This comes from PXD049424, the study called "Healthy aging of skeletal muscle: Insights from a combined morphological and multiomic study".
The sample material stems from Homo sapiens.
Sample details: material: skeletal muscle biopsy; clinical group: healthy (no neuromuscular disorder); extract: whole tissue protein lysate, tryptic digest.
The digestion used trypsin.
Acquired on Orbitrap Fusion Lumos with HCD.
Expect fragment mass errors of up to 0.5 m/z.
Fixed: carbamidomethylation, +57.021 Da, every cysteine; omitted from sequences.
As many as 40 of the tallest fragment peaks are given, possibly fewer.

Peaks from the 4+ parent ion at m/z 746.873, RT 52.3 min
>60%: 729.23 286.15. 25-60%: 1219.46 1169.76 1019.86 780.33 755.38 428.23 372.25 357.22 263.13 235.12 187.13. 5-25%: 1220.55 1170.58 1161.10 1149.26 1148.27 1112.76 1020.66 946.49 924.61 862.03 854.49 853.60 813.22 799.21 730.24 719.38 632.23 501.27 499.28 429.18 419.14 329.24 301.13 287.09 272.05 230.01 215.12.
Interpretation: LGDVYVNDAFGTAHR(+0.98)AHSSMVGVNLPQK [25%]; else LGDVYVN(+0.98)DAFGTAHRAHSSMVGVNLPQK [10%]
Too few site-determining ions to place the modification firmly.
Observed mass: 2983.463 Da
Explained peaks, taking the likeliest candidate: 372.25 -> y3 +PQK, 755.38 -> y7, 428.23 -> y8^2 +V, 1019.86 -> y19^2, 1112.76 -> y21^2 +DA, 1169.76 -> y22^2 +N, 780.33 -> y22^3, 1219.46 -> y23^2 +V, 813.22 -> y23^3, 286.15 -> b3 +LGD, 357.22 -> a4